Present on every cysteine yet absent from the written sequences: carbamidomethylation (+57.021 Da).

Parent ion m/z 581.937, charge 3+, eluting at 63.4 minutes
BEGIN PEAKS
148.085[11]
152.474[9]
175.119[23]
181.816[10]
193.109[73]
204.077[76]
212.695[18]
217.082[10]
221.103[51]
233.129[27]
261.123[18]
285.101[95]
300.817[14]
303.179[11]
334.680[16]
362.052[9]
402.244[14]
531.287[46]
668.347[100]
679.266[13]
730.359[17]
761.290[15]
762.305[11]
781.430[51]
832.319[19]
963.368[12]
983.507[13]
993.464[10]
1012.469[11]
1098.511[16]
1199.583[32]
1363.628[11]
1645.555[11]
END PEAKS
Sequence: HM(ox)PYTDAMIHEVQR
P(correct): 0.99
Modified residues: oxidation on M2
Chemical formula: C74H114N22O23S2
Monoisotopic mass: 1742.7869 Da
Backbone bonds with an ion: 9 of 13
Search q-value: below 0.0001
Order taken from the database: H1-M2, P3-Y4, T5-D6, A7-M8
Assigned peaks: 668.347 y5 | 285.101 b2 | 781.430 y6 | 221.103 b2-CH4SO | 531.287 y4 | 1199.583 y10 | 233.129 int(PY-CO) | 175.119 y1 | 261.123 int(PY) | 730.359 y12++ | 334.680 y5++ | 761.290 b6 | 402.244 y3 | 983.507 y8 | 963.368 b8 | 303.179 y2 | 217.082 int(TD)

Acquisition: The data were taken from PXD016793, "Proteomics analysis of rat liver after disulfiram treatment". Material from Rattus norvegicus was analysed. Conditions of this sample: strain: Sprague-Dawley; material: liver; treatment: none (standard diet alone); dose: 0 mg/kg body weight; medium: standard diet; time: 12 weeks. The peptides come from proteins digested with trypsin. The spectra come from Q Exactive, and fragmentation was by HCD.